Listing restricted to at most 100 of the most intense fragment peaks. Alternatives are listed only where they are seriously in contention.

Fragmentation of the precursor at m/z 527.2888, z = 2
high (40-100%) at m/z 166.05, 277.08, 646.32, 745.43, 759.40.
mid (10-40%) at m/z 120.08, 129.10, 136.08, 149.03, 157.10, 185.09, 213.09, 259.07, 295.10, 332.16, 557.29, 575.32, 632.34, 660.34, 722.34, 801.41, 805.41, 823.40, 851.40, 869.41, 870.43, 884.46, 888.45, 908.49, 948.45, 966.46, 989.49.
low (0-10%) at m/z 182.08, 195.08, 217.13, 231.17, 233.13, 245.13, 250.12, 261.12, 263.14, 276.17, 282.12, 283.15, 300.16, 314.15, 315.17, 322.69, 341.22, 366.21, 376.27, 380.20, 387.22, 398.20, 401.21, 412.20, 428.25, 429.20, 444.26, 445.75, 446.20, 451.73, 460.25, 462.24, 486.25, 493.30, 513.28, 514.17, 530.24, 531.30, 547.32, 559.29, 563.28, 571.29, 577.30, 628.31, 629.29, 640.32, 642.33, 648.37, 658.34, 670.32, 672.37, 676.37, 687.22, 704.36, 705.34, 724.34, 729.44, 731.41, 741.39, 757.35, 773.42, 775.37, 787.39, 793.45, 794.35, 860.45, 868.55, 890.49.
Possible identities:
1) YPAKALDYL, probability 90%
Mods: none | Error: +8.3 ppm | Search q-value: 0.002 | Protein: Histidine ammonia-lyase (HAL, P42357) | Location: 448-456 | Species: Homo sapiens | Neutral mass: 1052.563 Da | Stretches of unproven order: Y8-L9
Peaks accounted for:
136.08 → immonium Y
233.13 → a2
261.12 → b2
314.15 → b3-H2O
322.69 → b6(2+)
332.16 → b3
380.20 → b7(2+)
445.75 → y8(2+)
460.25 → b4
513.28 → b5-H2O
531.30 → b5
731.41 → a7
741.39 → b7-H2O
759.40 → b7
793.45 → y7
890.49 → y8
Apparently also in the isolation window: SPFKADIEM(+15.99) (2+, m/z 527.25): y1 166.05, b2 185.09, y2 295.10, b6 646.32, y6 722.34, y7 869.41, b8 888.45, y8 966.46

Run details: The sample originates from Homo sapiens. Recorded for this sample: strain: C1R.B*35:01; material: B-lymphoblastoid cells; genotype: transfected with HLA-B*35:01; treatment: uninfected; extract: HLA class I peptides immunopurified with W6/32 antibody; fraction: pool 9. Prep note: protease digestion skipped. The peptides were measured on Q Exactive.